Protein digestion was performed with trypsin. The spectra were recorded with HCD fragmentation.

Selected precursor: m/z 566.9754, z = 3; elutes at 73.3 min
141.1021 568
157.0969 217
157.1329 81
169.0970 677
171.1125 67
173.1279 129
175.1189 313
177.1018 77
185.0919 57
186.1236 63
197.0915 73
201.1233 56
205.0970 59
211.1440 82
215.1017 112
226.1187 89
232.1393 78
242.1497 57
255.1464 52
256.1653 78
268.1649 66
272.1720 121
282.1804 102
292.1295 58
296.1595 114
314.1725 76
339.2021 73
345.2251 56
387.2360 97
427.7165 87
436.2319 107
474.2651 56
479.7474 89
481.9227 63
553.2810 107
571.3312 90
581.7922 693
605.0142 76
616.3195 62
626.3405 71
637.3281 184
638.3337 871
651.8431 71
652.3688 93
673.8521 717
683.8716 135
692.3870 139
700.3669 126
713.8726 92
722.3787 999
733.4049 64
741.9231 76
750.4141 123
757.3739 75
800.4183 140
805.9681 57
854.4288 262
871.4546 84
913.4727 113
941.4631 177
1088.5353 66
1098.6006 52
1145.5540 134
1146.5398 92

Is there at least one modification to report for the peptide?
Modifications to report: none.

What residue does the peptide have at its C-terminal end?
Arginine [R].

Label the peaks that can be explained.
175.1189: y1, 272.1720: y2, 871.4546: y7, 436.2319: y7++, 479.7474: y8++, 553.2810: y9++, 581.7922: y10++, 638.3337: y11++, 673.8521: y12++, 722.3787: y13++, 481.9227: y13+++, 800.4183: y15++, 157.0969: b2, 256.1653: b3, 255.1464: y2-NH3, 626.3405: y5-NH3, 757.3739: y6-NH3, 854.4288: y7-NH3, 427.7165: y7-NH3++, 941.4631: y8-NH3, 1088.5353: y9-NH3, 1145.5540: y10-NH3, 713.8726: y13-NH3++, 141.1021: int(PA-CO), 169.0970: int(PA), 171.1125: int(LG), 177.1018: int(GF-CO), 185.0919: int(SP), 205.0970: int(GF), 242.1497: int(ALG), 268.1649: int(VPA), 282.1804: int(PAL), 292.1295: int(GFS), 339.2021: int(PALG)

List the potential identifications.
VGVPALGFSPMNRTPR
Est. probability: 99%